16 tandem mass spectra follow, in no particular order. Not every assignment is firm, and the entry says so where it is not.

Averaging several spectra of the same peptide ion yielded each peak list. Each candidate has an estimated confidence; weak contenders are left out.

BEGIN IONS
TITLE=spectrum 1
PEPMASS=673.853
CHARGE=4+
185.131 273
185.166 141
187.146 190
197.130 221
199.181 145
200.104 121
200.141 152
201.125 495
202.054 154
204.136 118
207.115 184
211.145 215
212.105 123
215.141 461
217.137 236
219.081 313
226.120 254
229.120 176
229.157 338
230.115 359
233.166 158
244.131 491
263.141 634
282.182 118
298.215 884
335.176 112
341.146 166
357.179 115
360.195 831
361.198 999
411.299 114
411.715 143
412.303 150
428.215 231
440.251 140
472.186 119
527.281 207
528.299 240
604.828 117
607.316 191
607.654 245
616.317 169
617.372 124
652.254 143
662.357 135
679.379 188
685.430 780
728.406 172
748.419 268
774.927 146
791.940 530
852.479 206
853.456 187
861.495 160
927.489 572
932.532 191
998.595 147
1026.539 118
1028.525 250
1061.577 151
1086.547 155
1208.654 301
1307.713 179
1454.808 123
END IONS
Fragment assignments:
617.372 y5
748.419 y6
861.495 y7
932.532 y8
1061.577 y9
1208.654 y10
604.828 y10++
1307.713 y11
774.927 y13++
219.081 b2
616.317 b6
200.141 y3-NH3++
Rank 1: AM(+15.99)VQGITQNNAQIVFEALMSNLRK [90%]
Chemical formula: C115H194N34O36S2
Monoisotopic mass: 2691.3836 Da
Cleavages seen: 10 of 23
Protein's organism: Escherichia coli
Stretches of unproven order: A1-M2, V3-I6, T7-A11, Q12-I13, S20-K24

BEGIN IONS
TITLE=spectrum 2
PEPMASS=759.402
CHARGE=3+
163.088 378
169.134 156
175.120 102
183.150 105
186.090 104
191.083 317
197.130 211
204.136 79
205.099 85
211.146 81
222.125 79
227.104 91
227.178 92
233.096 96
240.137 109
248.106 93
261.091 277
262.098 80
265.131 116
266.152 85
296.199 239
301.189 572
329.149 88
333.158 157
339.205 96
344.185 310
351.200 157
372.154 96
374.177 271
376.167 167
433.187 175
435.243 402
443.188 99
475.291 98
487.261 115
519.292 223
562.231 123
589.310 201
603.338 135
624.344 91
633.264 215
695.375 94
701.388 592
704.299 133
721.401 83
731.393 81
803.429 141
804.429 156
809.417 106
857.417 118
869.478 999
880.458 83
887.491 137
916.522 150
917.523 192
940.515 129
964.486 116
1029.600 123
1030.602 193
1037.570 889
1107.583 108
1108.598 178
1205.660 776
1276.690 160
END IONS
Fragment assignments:
475.291 y4
701.388 y6
351.200 y6++
869.478 y8
435.243 y8++
940.515 y9
1037.570 y10
519.292 y10++
1108.598 y11
1205.660 y12
603.338 y12++
1276.690 y13
205.099 b2
333.158 b3
240.137 int APA
266.152 int PAP
296.199 int PVV
339.205 int VAPA
Rank 1: FGQG(+15.99)EVAPVVAPAPAPAPEVQTK [90%]
Chemical formula: C103H162N26O32
Monoisotopic mass: 2275.1848 Da
Cleavages seen: 10 of 22
Stretches of unproven order: F1-G2, G4-V10, P16-A17, P18-E19, V20-K23

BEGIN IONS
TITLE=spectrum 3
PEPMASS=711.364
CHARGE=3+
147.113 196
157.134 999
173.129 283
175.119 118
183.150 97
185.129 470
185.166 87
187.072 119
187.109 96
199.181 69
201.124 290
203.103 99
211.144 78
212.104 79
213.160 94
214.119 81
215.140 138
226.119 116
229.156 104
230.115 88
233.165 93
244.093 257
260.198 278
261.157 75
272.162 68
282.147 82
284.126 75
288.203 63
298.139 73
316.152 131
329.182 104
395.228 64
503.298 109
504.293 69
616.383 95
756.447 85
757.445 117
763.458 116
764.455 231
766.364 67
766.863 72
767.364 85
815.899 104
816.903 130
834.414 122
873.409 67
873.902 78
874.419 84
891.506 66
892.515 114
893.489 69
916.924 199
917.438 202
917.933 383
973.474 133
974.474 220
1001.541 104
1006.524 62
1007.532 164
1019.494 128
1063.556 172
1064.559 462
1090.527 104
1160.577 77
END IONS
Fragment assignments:
147.113 y1
261.157 y2
834.414 y8
1019.494 y10
1090.527 y11
201.124 b2
272.162 b3
173.129 a2
Rank 1: SLATAAG(+15.99)AVAGGVAGQGVQSAMNK [90%]
Chemical formula: C87H150N28O32S
Monoisotopic mass: 2131.0692 Da
Cleavages seen: 7 of 23
Protein's organism: Escherichia coli
Stretches of unproven order: S1-L2, T4-V13, G15-Q16, G17-M22

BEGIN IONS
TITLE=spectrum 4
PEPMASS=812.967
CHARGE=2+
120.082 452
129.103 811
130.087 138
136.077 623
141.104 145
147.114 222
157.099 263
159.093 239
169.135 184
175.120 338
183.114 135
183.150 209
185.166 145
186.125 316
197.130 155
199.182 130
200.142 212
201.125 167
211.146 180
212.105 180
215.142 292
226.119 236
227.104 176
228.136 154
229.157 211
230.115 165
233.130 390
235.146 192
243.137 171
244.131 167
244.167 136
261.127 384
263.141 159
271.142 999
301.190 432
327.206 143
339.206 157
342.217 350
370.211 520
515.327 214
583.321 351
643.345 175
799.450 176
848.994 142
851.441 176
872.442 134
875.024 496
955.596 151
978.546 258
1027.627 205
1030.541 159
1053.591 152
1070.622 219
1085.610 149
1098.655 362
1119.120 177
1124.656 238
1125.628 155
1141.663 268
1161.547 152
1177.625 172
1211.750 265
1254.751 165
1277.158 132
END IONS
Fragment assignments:
147.114 y1
244.167 y2
301.190 y3
515.327 y5
157.099 b2
271.142 b3
370.211 b4
130.087 y1-NH3
1125.628 y11-NH3
129.103 a2
342.217 a4
327.206 int NVL
Rank 1: GVNVLADAVK(+43.99)VTLGPK [90%]
Chemical formula: C72H125N19O23
Monoisotopic mass: 1623.9196 Da
Cleavages seen: 7 of 15
Protein's organism: Escherichia coli
Stretches of unproven order: G1-V2, L5-V11, T12-L13

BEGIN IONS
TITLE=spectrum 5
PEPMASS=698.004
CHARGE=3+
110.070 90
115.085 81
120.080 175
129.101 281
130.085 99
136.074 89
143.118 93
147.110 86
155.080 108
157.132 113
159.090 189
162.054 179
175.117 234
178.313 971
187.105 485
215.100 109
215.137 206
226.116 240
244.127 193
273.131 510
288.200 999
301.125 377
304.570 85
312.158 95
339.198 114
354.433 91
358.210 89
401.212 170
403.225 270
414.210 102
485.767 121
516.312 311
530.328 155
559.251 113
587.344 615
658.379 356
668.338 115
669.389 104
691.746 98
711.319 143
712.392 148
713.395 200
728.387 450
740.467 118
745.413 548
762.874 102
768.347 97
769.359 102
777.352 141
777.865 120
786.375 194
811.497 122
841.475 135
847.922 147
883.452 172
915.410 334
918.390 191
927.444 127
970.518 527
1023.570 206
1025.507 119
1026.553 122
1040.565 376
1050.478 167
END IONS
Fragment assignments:
175.117 y1
288.200 y2
403.225 y3
516.312 y4
587.344 y5
658.379 y6
745.413 y7
970.518 y9
485.767 y9++
301.125 b2
414.210 b3
786.375 b6
728.387 y7-NH3
273.131 a2
226.116 int PQ
244.127 int DK
136.074 Imm-Y
159.090 Imm-W
Rank 1: NWIDKEE(+43.99)YPQSAAIDLR [95%]; alternatively NWIDKE(+43.99)EYPQSAAIDLR [5%]
The site of the modification is ambiguous.
Chemical formula: C92H138N24O32
Monoisotopic mass: 2090.9909 Da
Cleavages seen: 11 of 16
Stretches of unproven order: N1-W2, D4-E6, E7-Y8, P9-Q10

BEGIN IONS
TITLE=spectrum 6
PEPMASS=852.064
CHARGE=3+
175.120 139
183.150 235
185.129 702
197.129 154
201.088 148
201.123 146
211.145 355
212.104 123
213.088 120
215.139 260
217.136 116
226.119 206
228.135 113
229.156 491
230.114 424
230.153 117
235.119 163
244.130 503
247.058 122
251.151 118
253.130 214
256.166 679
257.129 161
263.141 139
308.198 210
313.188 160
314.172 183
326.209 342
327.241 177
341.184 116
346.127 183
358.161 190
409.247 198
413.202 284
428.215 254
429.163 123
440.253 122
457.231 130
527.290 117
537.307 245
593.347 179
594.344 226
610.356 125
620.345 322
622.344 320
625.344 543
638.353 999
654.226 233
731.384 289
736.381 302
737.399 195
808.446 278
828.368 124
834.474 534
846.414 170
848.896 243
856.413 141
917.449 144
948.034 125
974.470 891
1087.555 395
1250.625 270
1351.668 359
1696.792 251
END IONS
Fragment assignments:
409.247 y3
731.384 y7
846.414 y8
917.449 y9
974.470 y10
1087.555 y11
1250.625 y12
1351.668 y13
185.129 b2
256.166 b3
856.413 b9
229.156 y2-NH3
537.307 b6-H2O
313.188 int AAVA
Rank 1: IAAVAEDGEPC(+47.98)VTYIGADGAGHYVK [90%]
Chemical formula: C110H168N28O40S
Monoisotopic mass: 2553.1693 Da
Cleavages seen: 11 of 24
Protein's organism: Escherichia coli
Stretches of unproven order: I1-A2, V4-E9, P10-V12, G19-H22, Y23-K25

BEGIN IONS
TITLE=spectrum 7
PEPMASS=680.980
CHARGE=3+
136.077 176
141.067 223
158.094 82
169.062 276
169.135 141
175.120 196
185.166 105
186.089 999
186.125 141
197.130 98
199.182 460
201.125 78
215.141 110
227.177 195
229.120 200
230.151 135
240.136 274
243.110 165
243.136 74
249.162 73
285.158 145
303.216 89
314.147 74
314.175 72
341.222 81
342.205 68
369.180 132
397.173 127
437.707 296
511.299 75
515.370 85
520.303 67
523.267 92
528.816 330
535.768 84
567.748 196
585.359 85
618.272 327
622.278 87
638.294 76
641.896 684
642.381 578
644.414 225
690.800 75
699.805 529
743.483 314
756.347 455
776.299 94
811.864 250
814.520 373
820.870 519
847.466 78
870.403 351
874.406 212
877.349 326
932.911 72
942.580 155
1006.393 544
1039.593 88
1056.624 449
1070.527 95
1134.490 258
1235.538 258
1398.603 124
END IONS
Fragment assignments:
175.120 y1
186.089 b2
285.158 b3
870.403 y13-NH3++
169.062 b2-NH3
397.173 b4-NH3
158.094 a2
136.077 Imm-Y
Rank 1: ANVEIYTKETC(+57.02)PYC(+57.02)HR [60%]; alternatively something unlisted [40%]

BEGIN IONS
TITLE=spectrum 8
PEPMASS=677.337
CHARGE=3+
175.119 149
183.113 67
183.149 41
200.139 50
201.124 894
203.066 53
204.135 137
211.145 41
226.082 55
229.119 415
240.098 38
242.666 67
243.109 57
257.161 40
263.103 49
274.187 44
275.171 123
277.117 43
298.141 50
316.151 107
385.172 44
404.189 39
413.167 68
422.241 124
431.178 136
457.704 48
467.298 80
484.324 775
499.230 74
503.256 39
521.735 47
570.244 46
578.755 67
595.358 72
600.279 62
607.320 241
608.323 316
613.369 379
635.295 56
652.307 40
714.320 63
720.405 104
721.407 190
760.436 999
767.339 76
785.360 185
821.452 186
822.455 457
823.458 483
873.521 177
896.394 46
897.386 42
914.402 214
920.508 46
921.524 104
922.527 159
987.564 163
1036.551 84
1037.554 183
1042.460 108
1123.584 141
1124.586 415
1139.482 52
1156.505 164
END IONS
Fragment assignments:
175.119 y1
274.187 y2
484.324 y4
242.666 y4++
613.369 y5
263.103 b2
499.230 b4
600.279 b5
714.320 b6
785.360 b7
914.402 b8
457.704 b8++
1042.460 b9
521.735 b9++
1156.505 b10
578.755 b10++
635.295 b11++
257.161 y2-NH3
467.298 y4-NH3
595.358 y5-H2O
896.394 b8-H2O
1139.482 b10-NH3
570.244 b10-NH3++
897.386 b8-H2O M+1
Rank 1: FDVHTNAEQNLF(+0.98)EPIVR [99%]
Chemical formula: C91H136N24O29
Monoisotopic mass: 2028.9905 Da
Cleavages seen: 13 of 16
Protein's organism: Escherichia coli
Stretches of unproven order: F1-D2, V3-H4, P14-I15

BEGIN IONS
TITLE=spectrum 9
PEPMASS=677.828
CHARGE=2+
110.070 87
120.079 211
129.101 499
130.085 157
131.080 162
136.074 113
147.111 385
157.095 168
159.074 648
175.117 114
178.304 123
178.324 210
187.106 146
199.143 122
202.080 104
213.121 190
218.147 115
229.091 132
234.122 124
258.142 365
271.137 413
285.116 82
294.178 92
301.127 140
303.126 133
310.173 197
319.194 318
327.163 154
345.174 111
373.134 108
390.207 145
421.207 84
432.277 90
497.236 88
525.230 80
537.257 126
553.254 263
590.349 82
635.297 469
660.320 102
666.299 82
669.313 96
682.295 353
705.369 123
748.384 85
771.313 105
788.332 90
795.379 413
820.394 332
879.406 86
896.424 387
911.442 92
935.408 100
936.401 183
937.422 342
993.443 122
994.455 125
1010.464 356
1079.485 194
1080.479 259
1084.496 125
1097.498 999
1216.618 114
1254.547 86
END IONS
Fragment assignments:
147.111 y1
310.173 y2
553.254 y4
682.295 y5
795.379 y6
896.424 y7
1010.464 y8
1097.498 y9
159.074 b2
258.142 b3
345.174 b4
129.101 y1-H2O
130.085 y1-NH3
421.207 y3-H2O
879.406 y7-NH3
993.443 y8-NH3
1079.485 y9-H2O
1080.479 y9-NH3
327.163 b4-H2O
131.080 a2
669.313 precursor-NH3++
157.095 int GV
187.106 int VS
202.080 int SN
285.116 int SNT-H2O
303.126 int SNT
373.134 int ENE
120.079 Imm-F
994.455 y8-NH3 M+1
Rank 1: TGVSNTLENEF(+15.99)K [99%]
Chemical formula: C57H91N15O23
Monoisotopic mass: 1353.6412 Da
Cleavages seen: 9 of 11
Protein's organism: Escherichia coli
Stretches of unproven order: T1-G2, N9-E10

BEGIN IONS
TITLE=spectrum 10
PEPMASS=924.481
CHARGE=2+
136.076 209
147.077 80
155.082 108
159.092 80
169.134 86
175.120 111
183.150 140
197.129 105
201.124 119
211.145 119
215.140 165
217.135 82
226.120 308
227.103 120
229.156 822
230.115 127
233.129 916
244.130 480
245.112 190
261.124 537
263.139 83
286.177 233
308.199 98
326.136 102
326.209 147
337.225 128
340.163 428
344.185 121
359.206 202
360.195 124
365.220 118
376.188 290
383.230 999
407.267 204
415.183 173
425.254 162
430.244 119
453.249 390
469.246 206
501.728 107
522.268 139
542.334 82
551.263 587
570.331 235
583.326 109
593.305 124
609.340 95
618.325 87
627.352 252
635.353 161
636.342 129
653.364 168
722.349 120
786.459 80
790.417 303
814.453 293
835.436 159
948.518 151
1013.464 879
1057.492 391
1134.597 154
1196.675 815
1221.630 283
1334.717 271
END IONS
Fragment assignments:
175.120 y1
359.206 y3
430.244 y4
593.305 y5
722.349 y6
835.436 y7
948.518 y8
1134.597 y9
1221.630 y10
1334.717 y11
415.183 b4
326.136 b3-H2O
201.124 a2
136.076 Imm-Y
159.092 Imm-W
Rank 1: EVDAVLSWLLEYAPSR [99%]
Chemical formula: C85H130N20O26
Monoisotopic mass: 1846.9465 Da
Cleavages seen: 11 of 15
Protein's organism: Escherichia coli
Stretches of unproven order: E1-A4, P14-S15

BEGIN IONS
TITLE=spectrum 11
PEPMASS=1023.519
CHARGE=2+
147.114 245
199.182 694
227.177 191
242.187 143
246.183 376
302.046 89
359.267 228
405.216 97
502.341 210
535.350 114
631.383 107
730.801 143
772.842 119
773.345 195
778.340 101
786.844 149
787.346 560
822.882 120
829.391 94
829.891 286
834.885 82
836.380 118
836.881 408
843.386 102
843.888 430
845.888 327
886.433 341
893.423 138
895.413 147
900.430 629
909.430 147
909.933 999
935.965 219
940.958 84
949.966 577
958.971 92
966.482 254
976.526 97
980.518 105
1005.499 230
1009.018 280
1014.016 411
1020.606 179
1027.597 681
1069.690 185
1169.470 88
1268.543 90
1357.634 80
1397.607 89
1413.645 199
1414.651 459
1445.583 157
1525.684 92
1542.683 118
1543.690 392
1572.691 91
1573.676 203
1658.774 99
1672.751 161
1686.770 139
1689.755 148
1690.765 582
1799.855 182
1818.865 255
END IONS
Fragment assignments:
147.114 y1
246.183 y2
359.267 y3
227.177 b2
502.341 b4
631.383 b5
199.182 a2
Rank 1: IIKFEGCYHGHADCLLVK [90%]
Chemical formula: C93H144N24O24S2
Monoisotopic mass: 2045.0227 Da
Cleavages seen: 6 of 17
Protein's organism: Escherichia coli
Stretches of unproven order: K3-F4, G6-L15

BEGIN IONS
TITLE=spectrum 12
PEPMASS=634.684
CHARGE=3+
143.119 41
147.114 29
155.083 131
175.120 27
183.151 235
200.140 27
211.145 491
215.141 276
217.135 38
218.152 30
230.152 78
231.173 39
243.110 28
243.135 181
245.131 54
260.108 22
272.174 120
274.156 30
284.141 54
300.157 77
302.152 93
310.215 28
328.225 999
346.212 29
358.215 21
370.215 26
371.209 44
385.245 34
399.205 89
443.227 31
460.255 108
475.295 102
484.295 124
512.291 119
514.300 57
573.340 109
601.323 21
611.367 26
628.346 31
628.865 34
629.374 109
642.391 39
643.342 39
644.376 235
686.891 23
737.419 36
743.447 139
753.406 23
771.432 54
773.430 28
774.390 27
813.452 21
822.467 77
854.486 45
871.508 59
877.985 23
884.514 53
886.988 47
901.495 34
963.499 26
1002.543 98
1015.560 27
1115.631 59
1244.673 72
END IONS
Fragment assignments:
147.114 y1
218.152 y2
346.212 y3
460.255 y4
573.340 y5
644.376 y6
743.447 y7
871.508 y8
243.135 b2
300.157 b3
642.391 b6
771.432 b7
884.514 b8
200.140 y2-H2O
443.227 y4-NH3
854.486 y8-NH3
215.141 a2
Rank 1: IEGITKEIM(+15.99)QVALNQAK [99%]
Chemical formula: C82H144N22O27S
Monoisotopic mass: 1901.0292 Da
Cleavages seen: 13 of 16
Protein's organism: Escherichia coli
Stretches of unproven order: I1-E2, I4-K6

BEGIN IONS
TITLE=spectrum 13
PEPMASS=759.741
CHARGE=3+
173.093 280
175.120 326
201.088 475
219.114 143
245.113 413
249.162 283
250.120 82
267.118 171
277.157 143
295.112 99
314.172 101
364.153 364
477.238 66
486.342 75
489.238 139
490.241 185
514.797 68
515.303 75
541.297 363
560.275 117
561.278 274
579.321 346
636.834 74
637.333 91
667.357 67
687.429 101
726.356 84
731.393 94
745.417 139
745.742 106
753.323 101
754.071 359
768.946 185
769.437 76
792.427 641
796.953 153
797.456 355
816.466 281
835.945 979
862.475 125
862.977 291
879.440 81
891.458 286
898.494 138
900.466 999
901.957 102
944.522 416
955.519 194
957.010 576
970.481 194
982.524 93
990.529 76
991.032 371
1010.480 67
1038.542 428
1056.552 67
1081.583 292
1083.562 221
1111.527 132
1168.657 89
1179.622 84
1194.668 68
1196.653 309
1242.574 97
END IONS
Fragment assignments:
175.120 y1
486.342 y4
687.429 y6
816.466 y7
944.522 y8
1081.583 y9
541.297 y9++
1194.668 y10
726.356 b7
970.481 b9
1083.562 b10
1196.653 b11
667.357 b12++
731.393 b13++
477.238 b9-NH3++
1179.622 b11-NH3
1168.657 a11
754.071 precursor-NH3+++
Rank 1: (+43.01)-AAESRPAPFLIHQESNVIVR [90%]
Chemical formula: C100H161N31O30
Monoisotopic mass: 2276.2026 Da
Cleavages seen: 9 of 19
Protein's organism: Escherichia coli
Stretches of unproven order: A1-A7, P8-F9, S15-N16, V17-V19

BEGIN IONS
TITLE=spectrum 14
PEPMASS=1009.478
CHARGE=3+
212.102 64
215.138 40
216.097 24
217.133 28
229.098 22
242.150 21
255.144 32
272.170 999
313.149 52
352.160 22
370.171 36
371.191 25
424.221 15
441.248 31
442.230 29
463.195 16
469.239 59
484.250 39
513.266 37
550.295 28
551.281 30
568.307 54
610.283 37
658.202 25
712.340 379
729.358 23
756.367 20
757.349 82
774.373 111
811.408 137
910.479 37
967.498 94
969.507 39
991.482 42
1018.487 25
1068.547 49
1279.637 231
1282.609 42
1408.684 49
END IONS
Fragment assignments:
272.170 y2
484.250 y4
712.340 y6
811.408 y7
910.479 y8
967.498 y9
1068.547 y10
1279.637 y12
1408.684 y13
255.144 y2-NH3
370.171 y3-NH3
212.102 int PN
215.138 int TI
216.097 int NT
229.098 int PM
313.149 int PNT
371.191 int GIEA
469.239 int PNTGV
568.307 int PNTGVV
Rank 1: (+226.08)-AGIEAANFPFC(+57.02)TIEPNTGVVPMPDPR [90%]
Chemical formula: C134H204N34O40S3
Monoisotopic mass: 3025.4136 Da
Cleavages seen: 9 of 25
Protein's organism: Escherichia coli
Stretches of unproven order: A1-I13, P15-N16, P21-M22, P23-D24, P25-R26

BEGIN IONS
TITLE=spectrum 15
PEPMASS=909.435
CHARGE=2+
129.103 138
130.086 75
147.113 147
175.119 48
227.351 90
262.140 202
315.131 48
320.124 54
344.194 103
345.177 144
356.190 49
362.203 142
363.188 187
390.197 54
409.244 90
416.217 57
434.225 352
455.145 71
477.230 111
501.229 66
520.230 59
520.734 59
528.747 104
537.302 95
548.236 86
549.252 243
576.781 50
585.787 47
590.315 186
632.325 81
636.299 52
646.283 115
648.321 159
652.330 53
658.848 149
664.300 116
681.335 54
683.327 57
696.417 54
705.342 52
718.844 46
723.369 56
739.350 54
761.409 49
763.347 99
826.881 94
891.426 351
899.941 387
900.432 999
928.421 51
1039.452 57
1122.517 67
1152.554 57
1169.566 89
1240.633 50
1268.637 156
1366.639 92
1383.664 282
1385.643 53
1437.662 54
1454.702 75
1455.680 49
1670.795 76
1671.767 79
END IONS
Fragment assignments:
147.113 y1
262.140 y2
363.188 y3
434.225 y4
549.252 y5
648.321 y6
761.409 y7
928.421 b8
1455.680 b13
1671.767 b15
129.103 y1-H2O
130.086 y1-NH3
345.177 y3-H2O
416.217 y4-H2O
1039.452 b9-H2O
520.230 b9-H2O++
576.781 b10-H2O++
1366.639 b12-H2O
1437.662 b13-H2O
900.432 precursor-H2O++
520.734 b9-H2O++ M+1
Rank 1: QQSNDRAQQ(+0.98)IVDATDK [65%]; alternatively Q(+0.98)QSNDRAQQIVDATDK [15%]; alternatively QQ(+0.98)SNDRAQQIVDATDK [10%]; alternatively QQSNDRAQ(+0.98)QIVDATDK [5%]
The site of the modification is ambiguous.
Protein's organism: Escherichia coli

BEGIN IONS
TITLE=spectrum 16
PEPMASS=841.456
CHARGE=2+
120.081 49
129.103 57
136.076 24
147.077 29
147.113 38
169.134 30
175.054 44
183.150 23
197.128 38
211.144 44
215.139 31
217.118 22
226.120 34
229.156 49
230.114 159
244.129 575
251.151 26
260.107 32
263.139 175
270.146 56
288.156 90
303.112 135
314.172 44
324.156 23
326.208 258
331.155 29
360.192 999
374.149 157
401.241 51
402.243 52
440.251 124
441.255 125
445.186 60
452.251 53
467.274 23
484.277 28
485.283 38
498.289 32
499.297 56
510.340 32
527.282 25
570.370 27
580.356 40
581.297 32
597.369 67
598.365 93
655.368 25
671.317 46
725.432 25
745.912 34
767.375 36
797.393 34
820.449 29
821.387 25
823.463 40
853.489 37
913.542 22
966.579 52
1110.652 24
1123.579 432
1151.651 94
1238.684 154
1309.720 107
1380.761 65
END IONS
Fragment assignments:
147.113 y1
510.340 y4
597.369 y5
725.432 y6
853.489 y7
966.579 y8
1151.651 y10
1238.684 y11
1309.720 y12
655.368 y12++
260.107 b2
129.103 y1-H2O
Rank 1: MQA(+42.05)ASGQLQQSHLLK [90%]
Chemical formula: C72H124N22O22S
Monoisotopic mass: 1680.8981 Da
Cleavages seen: 10 of 14
Protein's organism: Escherichia coli
Stretches of unproven order: M1-Q2, G6-Q7, H12-L14

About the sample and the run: Biological source: Escherichia coli. Tandem mass spectra were obtained by HCD.